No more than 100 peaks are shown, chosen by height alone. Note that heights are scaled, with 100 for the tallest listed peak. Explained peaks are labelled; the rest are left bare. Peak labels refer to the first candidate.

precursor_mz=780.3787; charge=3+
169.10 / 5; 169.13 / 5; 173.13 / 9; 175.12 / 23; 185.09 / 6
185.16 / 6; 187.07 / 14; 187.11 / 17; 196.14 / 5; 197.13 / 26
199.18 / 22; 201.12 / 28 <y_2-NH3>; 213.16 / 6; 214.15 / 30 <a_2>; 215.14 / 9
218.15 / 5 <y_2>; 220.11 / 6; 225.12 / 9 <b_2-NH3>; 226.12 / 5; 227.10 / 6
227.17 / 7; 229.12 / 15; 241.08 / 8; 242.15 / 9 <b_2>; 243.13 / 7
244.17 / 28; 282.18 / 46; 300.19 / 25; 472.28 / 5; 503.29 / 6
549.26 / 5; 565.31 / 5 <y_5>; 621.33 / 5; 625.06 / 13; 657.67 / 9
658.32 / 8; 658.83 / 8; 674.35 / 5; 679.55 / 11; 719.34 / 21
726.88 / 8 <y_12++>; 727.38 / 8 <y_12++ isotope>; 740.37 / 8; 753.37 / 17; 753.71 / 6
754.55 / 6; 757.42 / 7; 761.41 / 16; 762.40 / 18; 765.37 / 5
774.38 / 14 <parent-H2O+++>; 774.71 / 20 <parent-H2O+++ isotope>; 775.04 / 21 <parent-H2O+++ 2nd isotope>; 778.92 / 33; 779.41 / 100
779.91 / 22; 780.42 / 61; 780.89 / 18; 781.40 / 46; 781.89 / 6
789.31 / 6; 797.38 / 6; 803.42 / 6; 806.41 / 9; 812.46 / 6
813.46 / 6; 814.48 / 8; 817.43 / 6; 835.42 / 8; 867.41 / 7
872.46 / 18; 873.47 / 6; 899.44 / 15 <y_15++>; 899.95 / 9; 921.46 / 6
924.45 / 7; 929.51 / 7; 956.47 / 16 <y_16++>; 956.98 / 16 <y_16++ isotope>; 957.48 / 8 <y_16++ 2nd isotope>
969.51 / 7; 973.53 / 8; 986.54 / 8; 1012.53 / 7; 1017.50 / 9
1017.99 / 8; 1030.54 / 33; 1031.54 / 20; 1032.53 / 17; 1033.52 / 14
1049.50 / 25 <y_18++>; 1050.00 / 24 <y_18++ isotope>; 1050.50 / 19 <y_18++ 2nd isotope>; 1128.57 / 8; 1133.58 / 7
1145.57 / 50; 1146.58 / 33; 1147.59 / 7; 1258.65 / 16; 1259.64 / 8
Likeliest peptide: QIGENETDERFQDVLM(ox)SLAK
Probability correct: 0.80
Alternatives: IQGENETDERFQDVLM(ox)SLAK 0.05
Measured neutral mass: 2338.114 Da

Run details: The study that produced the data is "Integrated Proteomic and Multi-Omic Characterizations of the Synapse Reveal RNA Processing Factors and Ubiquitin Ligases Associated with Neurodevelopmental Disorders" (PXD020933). The study covers Homo sapiens and Mus musculus. Experimental condition: strain: hiPSC-derived induced neurons; material: induced neurons; time: 3 weeks; extract: postsynaptic density fraction. Enzyme: trypsin. The fragmentation method was HCD, and the measurements were made on Q Exactive.